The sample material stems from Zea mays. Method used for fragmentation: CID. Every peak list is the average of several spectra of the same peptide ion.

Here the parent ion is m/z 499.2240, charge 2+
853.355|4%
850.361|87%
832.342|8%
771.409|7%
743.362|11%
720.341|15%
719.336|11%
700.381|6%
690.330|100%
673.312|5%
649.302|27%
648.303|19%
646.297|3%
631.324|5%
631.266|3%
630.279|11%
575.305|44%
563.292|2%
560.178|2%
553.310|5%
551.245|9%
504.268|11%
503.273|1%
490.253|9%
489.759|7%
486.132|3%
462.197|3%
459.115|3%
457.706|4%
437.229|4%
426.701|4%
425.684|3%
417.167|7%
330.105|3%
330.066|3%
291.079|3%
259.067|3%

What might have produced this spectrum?
FC[Carbamidomethyl]DAETVR [99%]

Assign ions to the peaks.
417.167 y7-NH3++, 425.684 y7++, 504.268 y4+, 575.305 y5+, 673.312 y6-NH3+, 690.330 y6+, 832.342 y7-H2O+, 850.361 y7+